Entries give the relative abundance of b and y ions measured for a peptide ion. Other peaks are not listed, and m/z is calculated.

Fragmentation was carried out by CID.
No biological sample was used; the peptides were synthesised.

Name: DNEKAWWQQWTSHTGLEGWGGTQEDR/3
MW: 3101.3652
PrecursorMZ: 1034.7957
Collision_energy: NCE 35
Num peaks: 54
324.651 10 y5(2+)
359.120 50 b3
372.669 10 b6(2+)
487.215 70 b4
547.247 30 y4
558.252 170 b5
648.295 40 y5
652.797 20 y12(2+)
686.807 20 b10(2+)
703.321 40 y13(2+)
705.316 140 y6
744.331 190 b6
762.338 500 y7
771.850 160 y14(2+)
815.366 200 y15(2+)
849.376 80 b13(2+)
865.890 260 y16(2+)
899.900 160 b14(2+)
928.411 90 b15(2+)
930.410 140 b7
948.417 200 y8
958.930 310 y17(2+)
984.953 220 b16(2+)
1005.438 829 y9
1022.959 380 y18(2+)
1049.474 130 b17(2+)
1058.469 50 b8
1077.985 300 b18(2+)
1086.988 200 y19(2+)
1134.481 350 y10
1171.025 380 b19(2+)
1180.028 759 y20(2+)
1186.528 100 b9
1199.535 70 b20(2+)
1228.046 20 b21(2+)
1247.565 90 y11
1273.068 899 y21(2+)
1278.570 50 b22(2+)
1304.587 430 y12
1308.586 999 y22(2+)
1342.599 60 b23(2+)
1372.607 210 b10
1405.634 340 y13
1407.121 280 b24(2+)
1437.155 40 y24(2+)
1464.634 300 b25(2+)
1473.655 70 b11
1542.693 90 y14
1560.687 40 b12
1629.725 60 y15
1697.745 20 b13
1730.773 50 y16
1798.793 10 b14
1916.852 20 y17

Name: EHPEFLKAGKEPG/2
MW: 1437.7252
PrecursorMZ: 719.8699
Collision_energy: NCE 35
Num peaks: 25
267.109 113 b2
364.162 42 b3
430.230 14 y4
473.771 42 y9(2+)
487.251 84 y5
493.204 42 b4
505.259 28 b9(2+)
538.293 42 y10(2+)
558.288 127 y6
569.306 98 b10(2+)
586.819 703 y11(2+)
633.828 295 b11(2+)
640.273 84 b5
655.349 478 y12(2+)
682.354 56 b12(2+)
686.383 211 y7
799.467 42 y8
881.452 42 b7
946.536 113 y9
952.489 28 b8
1009.510 42 b9
1075.578 42 y10
1137.605 70 b10
1172.631 999 y11
1266.648 84 b11

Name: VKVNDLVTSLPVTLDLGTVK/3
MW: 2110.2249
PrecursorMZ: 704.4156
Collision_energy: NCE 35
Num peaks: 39
246.181 10 y2
347.229 80 y3
384.734 10 b7(2+)
404.250 50 y4
435.258 10 b8(2+)
478.774 30 b9(2+)
517.334 130 y5
521.811 879 y10(2+)
535.316 250 b10(2+)
556.309 20 b5
578.353 50 y11(2+)
583.843 120 b11(2+)
621.869 70 y12(2+)
632.361 160 y6
633.377 180 b12(2+)
669.393 90 b6
672.393 120 y13(2+)
683.901 110 b13(2+)
721.927 30 y14(2+)
740.443 50 b14(2+)
745.445 140 y7
768.461 110 b7
778.469 20 y15(2+)
797.956 70 b15(2+)
835.982 20 y16(2+)
846.493 220 y8
854.498 50 b16(2+)
869.509 60 b8
883.009 100 b17(2+)
933.533 20 b18(2+)
942.538 30 y18(2+)
945.562 80 y9
956.541 120 b9
983.067 40 b19(2+)
1042.614 999 y10
1069.625 430 b10
1155.698 10 y11
1242.730 10 y12
1265.746 20 b12

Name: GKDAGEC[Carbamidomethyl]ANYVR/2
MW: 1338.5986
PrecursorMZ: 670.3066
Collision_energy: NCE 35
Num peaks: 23
274.187 90 y2
301.151 210 b3
372.188 170 b4
429.209 30 b5
437.251 190 y3
452.185 20 b9(2+)
484.716 20 y8(2+)
533.717 20 b10(2+)
551.294 270 y4
558.252 230 b6
577.748 10 y10(2+)
622.331 260 y5
641.796 100 y11(2+)
718.282 60 b7
782.361 809 y6
789.320 90 b8
903.362 60 b9
911.404 270 y7
968.425 999 y8
1039.463 769 y9
1066.426 90 b10
1154.490 859 y10
1165.494 210 b11